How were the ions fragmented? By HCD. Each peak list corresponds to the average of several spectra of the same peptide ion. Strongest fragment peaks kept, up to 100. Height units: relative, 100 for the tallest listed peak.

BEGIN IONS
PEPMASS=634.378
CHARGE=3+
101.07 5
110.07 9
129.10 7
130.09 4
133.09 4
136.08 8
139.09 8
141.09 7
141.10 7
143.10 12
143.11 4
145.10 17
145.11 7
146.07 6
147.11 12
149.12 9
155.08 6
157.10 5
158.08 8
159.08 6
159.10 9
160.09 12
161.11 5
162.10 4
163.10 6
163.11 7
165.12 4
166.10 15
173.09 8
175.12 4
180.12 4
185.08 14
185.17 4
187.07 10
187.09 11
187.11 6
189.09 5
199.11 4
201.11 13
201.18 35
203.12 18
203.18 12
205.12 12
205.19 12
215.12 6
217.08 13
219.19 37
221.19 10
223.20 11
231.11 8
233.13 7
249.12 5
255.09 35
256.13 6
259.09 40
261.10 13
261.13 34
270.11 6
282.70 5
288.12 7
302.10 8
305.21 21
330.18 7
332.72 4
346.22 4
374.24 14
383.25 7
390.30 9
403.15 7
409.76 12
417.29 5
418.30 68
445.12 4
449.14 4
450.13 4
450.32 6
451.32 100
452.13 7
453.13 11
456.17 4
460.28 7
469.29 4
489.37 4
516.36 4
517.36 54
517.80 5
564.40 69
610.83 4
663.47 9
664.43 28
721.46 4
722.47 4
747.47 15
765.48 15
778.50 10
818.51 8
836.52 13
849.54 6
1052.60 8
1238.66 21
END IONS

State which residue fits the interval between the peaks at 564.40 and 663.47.
The spacing of 99.07 matches valine (V), whose residue mass is 99.07.

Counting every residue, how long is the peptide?
Residue count: 12.

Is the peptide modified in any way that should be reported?
Yes, it has an iTRAQ 8-plex tag on the N-terminus and an iTRAQ 8-plex tag on K12.

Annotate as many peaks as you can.
y1 +K[+304.2054] at 451.32 | y2 +I at 564.40 | y2++ at 282.70 | y3 +V at 663.47 | y4 +D at 778.50 | y5 +A at 849.54 | b1 +[+304.2054]-I at 418.30 | b2 +V at 517.36 | b3 +F at 664.43 | b4 +T at 765.48 | b5 +A at 836.52 | b7 +TD at 1052.60 | b9 +AD at 1238.66 | b4-H2O at 747.47 | b5-H2O at 818.51 | a1 at 390.30 | a2 at 489.37 | internal-ATD-H2O at 270.11 | internal-ATD at 288.12 | internal-DAD at 302.10 | internal-TDAD at 403.15 | whole tag at 305.21

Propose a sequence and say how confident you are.
[+304.2054]-IVFTATDADVIK[+304.2054]
How sure: 99%

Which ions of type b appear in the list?
b1, b2, b3, b4, b5, b7 and b9.

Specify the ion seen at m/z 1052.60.
At m/z 1052.60 the ion is b7, which denotes the first 7 residues (IVFTATD), charge 1+.

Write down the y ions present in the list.
y1, y2, y3, y4 and y5.